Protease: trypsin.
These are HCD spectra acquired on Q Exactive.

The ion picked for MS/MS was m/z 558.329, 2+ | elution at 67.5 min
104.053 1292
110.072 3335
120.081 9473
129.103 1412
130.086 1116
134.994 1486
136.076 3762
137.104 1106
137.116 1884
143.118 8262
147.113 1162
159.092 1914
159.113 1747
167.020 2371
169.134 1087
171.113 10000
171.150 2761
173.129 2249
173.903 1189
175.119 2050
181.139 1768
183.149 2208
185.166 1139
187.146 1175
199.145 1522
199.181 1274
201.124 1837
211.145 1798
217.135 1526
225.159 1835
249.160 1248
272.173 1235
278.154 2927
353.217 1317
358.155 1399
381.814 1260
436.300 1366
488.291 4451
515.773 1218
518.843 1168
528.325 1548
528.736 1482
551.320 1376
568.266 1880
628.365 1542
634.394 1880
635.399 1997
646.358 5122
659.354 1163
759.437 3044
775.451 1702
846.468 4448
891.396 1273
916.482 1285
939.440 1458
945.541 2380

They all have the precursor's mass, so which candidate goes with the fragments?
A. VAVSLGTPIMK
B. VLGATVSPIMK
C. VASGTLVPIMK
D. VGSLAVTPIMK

The answer is A. Counting the matched b and y ions gives 9 for A, 6 for B, 6 for C and 5 for D.

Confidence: almost certain, 99%
Assignments:
104.053,imm(M)
129.103,y1-H2O+
130.086,y1-NH3+
143.118,a2+
147.113,y1+
171.113,b2+
278.154,y2+
488.291,y4+
628.365,b7+
646.358,y6+
759.437,y7+
846.468,y8+
945.541,y9+